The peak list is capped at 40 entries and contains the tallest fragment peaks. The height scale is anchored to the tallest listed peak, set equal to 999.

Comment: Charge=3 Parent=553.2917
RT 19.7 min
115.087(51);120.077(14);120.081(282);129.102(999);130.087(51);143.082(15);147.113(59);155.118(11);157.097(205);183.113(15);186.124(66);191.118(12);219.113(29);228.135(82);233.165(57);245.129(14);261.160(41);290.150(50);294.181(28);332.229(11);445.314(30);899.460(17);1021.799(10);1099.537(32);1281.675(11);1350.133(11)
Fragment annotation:
147.113 y1+
332.229 y3+
445.314 y4+
899.460 y8+
1099.537 y10+
157.097 b2+
228.135 b3+
130.087 y1-NH3+
129.102 a2+
115.087 int(AA-CO)
143.082 int(AA)
186.124 int(GK)
191.118 int(AF-CO)
219.113 int(AF)
233.165 int(FL-CO)
261.160 int(FL)
290.150 int(AAF)
120.081 immonium F
Assignment: GVAAFLAEHSDDLGKK
Estimated probability: 90%
PTMs: none; Formula: C73H116N20O24; Calculated mass: 1656.8471 Da; Precursor error: +3.7 ppm; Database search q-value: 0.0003; Taxon: Vibrio anguillarum; Stretches of unproven order: G1-V2, A4-L6, A7-E8, H9-D12, G14-K15

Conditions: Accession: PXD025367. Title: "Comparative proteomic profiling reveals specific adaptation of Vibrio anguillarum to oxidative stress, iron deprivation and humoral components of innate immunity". Organism: Vibrio anguillarum. Proteolysis: trypsin. How were the spectra acquired? On Q Exactive, using HCD.